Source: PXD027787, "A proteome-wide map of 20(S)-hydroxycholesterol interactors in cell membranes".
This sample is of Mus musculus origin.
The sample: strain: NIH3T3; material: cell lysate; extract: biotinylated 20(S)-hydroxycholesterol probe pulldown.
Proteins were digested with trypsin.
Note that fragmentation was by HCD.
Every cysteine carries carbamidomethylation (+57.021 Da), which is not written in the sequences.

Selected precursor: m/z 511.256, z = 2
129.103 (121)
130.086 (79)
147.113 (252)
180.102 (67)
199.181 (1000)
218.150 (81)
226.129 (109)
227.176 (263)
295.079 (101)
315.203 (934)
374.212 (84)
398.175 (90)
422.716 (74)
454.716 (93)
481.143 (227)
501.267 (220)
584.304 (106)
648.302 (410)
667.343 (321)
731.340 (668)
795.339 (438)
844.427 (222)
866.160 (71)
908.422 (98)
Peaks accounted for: y(1) at 147.113; y(2) at 218.150; y(3) at 315.203; y(5) at 501.267; y(6) at 648.302; y(7) at 795.339; y(7)++ at 398.175; y(8) at 908.422; y(8)++ at 454.716; b(2) at 227.176; b(3) at 374.212; y(1)-H2O at 129.103; y(1)-NH3 at 130.086; y(6)-CH4SO at 584.304; y(7)-CH4SO at 731.340; y(8)-CH4SO at 844.427; y(8)-CH4SO++ at 422.716; a(2) at 199.181; int. M[Oxidation]M[Oxidation] at 295.079; int. M[Oxidation]M[Oxidation]GE at 481.143
Best match: LLM[Oxidation]M[Oxidation]GEPAK, 99%
Modified residues: oxidation on M3 and oxidation on M4
Intensity explained: 91%
Backbone bonds with an ion: 7 of 8
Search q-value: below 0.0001
Protein's organism: Mus musculus
Neutral mass: 1020.497 Da